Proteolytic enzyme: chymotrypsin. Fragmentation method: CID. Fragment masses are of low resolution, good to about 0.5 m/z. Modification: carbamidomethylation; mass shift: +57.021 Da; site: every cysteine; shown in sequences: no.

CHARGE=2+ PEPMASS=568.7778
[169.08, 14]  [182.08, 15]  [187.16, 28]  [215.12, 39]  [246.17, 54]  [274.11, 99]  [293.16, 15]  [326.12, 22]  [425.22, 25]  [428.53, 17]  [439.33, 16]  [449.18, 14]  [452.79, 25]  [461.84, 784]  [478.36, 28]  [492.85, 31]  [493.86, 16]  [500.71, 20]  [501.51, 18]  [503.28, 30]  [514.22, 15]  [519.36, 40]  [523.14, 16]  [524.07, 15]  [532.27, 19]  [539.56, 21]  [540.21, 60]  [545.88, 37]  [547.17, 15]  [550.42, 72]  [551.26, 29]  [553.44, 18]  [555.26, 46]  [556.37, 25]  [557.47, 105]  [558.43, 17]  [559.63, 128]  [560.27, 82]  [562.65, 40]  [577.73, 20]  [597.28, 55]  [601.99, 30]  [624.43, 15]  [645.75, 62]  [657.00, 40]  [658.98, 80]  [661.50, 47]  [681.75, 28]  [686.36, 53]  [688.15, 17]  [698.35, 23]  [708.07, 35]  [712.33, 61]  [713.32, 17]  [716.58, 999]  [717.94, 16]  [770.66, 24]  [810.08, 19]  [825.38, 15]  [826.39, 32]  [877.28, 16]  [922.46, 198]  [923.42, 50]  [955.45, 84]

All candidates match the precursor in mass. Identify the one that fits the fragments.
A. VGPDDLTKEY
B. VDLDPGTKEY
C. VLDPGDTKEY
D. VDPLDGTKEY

D: VDPLDGTKEY. Series b and y, matched ions: 9 for A, 12 for B, 11 for C and 15 for D.

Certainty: 0.99
Peak identities: 182.08 y1, 712.33 y6, 922.46 y8, 461.84 y8 2+, 519.36 y9 2+, 215.12 b2, 425.22 b4, 698.35 b7, 826.39 b8, 955.45 b9, 187.16 a2, 559.63 p-H2O 2+, 713.32 y6 isotope, 923.42 y8 isotope